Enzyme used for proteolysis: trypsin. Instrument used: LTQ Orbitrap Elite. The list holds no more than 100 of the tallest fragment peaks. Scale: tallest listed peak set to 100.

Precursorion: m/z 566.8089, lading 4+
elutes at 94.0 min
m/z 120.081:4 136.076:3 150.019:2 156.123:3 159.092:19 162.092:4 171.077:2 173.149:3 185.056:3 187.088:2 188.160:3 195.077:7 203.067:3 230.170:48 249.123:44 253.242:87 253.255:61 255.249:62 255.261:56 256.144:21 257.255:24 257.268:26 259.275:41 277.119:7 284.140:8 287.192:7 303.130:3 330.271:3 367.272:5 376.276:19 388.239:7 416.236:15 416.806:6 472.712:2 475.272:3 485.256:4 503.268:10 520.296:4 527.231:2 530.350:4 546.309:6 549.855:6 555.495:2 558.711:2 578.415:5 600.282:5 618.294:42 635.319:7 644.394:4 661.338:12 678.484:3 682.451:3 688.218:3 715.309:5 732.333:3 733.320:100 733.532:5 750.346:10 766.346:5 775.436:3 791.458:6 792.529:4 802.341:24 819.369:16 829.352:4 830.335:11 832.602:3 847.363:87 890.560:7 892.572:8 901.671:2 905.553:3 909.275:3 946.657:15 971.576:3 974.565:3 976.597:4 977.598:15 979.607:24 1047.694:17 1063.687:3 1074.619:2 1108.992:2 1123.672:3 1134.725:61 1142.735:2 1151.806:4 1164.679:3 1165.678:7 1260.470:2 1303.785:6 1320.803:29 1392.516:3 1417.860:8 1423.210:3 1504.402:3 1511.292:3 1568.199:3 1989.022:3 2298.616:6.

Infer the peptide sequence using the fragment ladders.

A precursor at m/z 566.8089 with charge 4+ means a neutral mass of 2263.206 Da.

Take water plus a proton (19.018) as the start and read the y series from the C-terminus:
y1 376.276: +357.258 = K(+229.16)
y2 733.532: +357.256 = K(+229.16)
y3 832.602: +99.070 = V
y5 1047.694: +215.092 = a gap consistent with N + T, or Q + S
y6 1134.725: +87.031 = S
y7 1320.803: +186.078 = W
y8 1417.860: +97.057 = P
Last y ion to whole peptide (MH+): 846.35 = a gap, left open

b-ion ladder, read starting at the N-terminus, from a single proton (1.007):
b1 287.192: +286.185 = G with the terminal +229.16
b2 416.236: +129.044 = E
b3 503.268: +87.032 = S
b4 618.294: +115.026 = D
b5 733.320: +115.026 = D
b6 847.363: +114.043 = N

Reading, N- to C-terminus: (tmt)-GESDDNPWS(215.092 Da)VK(tmt)K(tmt) (unresolved stretches are given as masses).

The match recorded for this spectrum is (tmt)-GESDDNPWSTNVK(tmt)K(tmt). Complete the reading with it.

215.092: TN, 215.091 by calculation
The whole peptide comes to 2263.205 Da, against 2263.206 measured.

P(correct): 99%
Peak identities:
imm W	159.092
tag ion	230.170
b1	287.192
internal-STN	303.130
y2^2	367.272
y1	376.276
a2	388.239
b2	416.236
y3^2	416.806
a3	475.272
b3-H2O	485.256
b3	503.268
b4-H2O	600.282
b4	618.294
b5-H2O	715.309
b5	733.320
y2	733.532
a6	819.369
b6-H2O	829.352
b6-NH3	830.335
y3	832.602
b6	847.363
y5	1047.694
y6	1134.725
y7-NH3	1303.785
y7	1320.803
y8	1417.860